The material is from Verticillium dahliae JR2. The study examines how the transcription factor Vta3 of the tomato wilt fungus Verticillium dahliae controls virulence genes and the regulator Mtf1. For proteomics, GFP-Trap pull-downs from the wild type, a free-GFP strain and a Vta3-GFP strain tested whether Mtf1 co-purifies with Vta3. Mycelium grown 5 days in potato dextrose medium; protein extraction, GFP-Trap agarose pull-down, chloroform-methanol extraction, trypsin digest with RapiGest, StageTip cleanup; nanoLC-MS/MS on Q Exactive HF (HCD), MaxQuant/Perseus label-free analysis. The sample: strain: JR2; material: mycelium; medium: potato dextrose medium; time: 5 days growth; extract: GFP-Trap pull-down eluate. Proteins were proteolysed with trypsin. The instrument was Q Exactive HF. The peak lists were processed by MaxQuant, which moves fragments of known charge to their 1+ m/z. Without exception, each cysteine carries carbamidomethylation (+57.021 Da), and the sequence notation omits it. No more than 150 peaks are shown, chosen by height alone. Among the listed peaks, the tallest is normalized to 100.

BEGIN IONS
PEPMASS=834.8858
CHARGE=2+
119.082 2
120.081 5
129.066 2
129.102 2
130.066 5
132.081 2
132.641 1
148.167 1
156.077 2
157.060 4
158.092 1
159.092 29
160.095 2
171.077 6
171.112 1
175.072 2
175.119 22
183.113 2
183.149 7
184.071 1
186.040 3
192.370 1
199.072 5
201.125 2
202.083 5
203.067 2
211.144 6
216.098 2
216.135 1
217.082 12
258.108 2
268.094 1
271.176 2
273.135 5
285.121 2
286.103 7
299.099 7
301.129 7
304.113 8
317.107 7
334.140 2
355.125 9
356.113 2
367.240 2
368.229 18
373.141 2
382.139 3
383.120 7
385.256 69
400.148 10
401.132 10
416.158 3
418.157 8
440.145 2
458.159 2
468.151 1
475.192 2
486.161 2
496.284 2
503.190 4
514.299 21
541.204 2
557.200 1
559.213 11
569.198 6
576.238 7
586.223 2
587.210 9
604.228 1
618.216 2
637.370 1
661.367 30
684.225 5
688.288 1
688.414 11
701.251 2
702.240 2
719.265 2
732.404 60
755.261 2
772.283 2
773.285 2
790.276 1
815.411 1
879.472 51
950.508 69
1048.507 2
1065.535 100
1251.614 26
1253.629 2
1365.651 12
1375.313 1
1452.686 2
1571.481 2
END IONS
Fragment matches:
* 175.119 = y1
* 385.256 = y3
* 514.299 = y4
* 661.367 = y5
* 732.404 = y6
* 879.472 = y7
* 950.508 = y8
* 1065.535 = y9
* 1251.614 = y10
* 1365.651 = y11
* 1452.686 = y12
* 217.082 = b2
* 304.113 = b3
* 418.157 = b4
* 719.265 = b6
* 158.092 = y1-NH3
* 271.176 = y2-NH3
* 368.229 = y3-NH3
* 496.284 = y4-H2O
* 1048.507 = y9-NH3
* 199.072 = b2-H2O
* 286.103 = b3-H2O
* 400.148 = b4-H2O
* 401.132 = b4-NH3
* 586.223 = b5-H2O
* 587.210 = b5-NH3
* 701.251 = b6-H2O
* 702.240 = b6-NH3
* 772.283 = b7-H2O
* 175.072 = int N(+0.98)S-CO
* 183.149 = int PI-CO
* 184.071 = int SN-H2O
* 202.083 = int SN
* 203.067 = int N(+0.98)S
* 211.144 = int PI
* 273.135 = int NW-CO
* 299.099 = int N(+0.98)SN-H2O
* 301.129 = int NW
* 317.107 = int N(+0.98)SN
* 334.140 = int DAF
* 416.158 = int NWD
* 503.190 = int N(+0.98)SNW
* 120.081 = imm. F
* 159.092 = imm. W
* 160.095 = imm. W isotope
Suggested sequence: TN(+0.98)SNWDAFAFEPIR
Match probability: 0.99
Mods: deamidation on N2
Elemental formula: C76H105N19O24
Calculated mass: 1667.7580 Da
Error: -0.6 ppm
Matched intensity: 83%
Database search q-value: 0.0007
Observed mass: 1667.757 Da
Order taken from the database: T1-N2, P12-I13